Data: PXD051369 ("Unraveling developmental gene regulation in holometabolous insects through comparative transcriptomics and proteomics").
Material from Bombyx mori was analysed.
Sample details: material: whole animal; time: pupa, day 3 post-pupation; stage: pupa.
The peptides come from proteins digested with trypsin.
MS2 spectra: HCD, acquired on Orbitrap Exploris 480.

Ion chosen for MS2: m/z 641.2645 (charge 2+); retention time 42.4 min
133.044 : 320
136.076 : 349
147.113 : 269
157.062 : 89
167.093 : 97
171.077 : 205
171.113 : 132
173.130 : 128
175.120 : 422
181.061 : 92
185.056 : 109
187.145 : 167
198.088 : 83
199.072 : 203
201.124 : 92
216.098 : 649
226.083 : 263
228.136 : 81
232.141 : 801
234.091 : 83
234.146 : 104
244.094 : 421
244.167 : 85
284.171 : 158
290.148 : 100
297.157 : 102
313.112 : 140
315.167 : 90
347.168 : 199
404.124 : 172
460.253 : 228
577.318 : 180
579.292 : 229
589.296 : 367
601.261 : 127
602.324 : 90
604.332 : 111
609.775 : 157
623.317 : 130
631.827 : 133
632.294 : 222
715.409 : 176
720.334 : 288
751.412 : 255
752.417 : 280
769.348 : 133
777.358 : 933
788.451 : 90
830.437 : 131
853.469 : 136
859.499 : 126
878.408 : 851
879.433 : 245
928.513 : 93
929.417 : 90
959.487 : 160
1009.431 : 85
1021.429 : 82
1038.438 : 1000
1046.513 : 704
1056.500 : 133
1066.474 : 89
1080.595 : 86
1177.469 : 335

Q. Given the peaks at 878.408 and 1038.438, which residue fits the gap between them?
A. The residue mass of cysteine (C) with carbamidomethylation is 160.031, which matches the gap of 160.030.

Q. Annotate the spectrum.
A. imm. C(cam) at 133.04, y1+ at 175.12, a2+ at 216.10, b2-H2O+ at 226.08, y2+ at 232.14, b2+ at 244.09, y3+ at 347.17, b3+ at 404.12, y4+ at 460.25, y5+ at 589.30, y6+ at 720.33, y7+ at 777.36, y8+ at 878.41, y9+ at 1038.44

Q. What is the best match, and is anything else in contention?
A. NEC[+57.0215]TGMEIDGR
Certainty: 0.99

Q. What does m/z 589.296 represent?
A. m/z 589.296: y5+, the last 5 residues (EIDGR), charge 1+.